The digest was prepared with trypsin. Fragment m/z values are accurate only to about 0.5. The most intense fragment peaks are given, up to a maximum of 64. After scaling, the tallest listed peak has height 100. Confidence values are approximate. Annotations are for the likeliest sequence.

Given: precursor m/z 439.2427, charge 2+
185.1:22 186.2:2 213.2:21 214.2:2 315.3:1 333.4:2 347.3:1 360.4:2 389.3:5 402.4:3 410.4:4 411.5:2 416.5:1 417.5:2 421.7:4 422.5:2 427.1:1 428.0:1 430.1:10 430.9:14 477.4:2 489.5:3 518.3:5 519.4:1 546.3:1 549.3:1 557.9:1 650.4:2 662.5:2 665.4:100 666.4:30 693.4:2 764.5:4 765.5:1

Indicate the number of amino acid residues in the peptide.
Number of residues: 8.

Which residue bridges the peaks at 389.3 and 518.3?
The gap amounts to 129.0; the matching residue is glutamate (E) at residue mass 129.0.

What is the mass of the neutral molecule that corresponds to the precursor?
A neutral mass of 876.471 Da follows from (m/z − 1.00728) × 2.

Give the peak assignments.
389.3 (y4) | 518.3 (y5 +E) | 665.4 (y6 +F) | 333.4 (y6++) | 764.5 (y7 +V) | 213.2 (b2 +IV) | 489.5 (b4 +FE) | 185.1 (a2) | 430.1 (parent-H2O++) | 519.4 (y5 iso1) | 666.4 (y6 iso1) | 765.5 (y7 iso1)

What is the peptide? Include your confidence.
IVFEGANK
Confidence in the match: secure

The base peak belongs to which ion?
Identity of m/z 665.4: y6 - the last 6 residues (FEGANK), charge 1+.

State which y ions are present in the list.
y4, y5, y6 and y7.

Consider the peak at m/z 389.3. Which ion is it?
The ion at m/z 389.3 is y4, corresponding to the last 4 residues (GANK), charge 1+.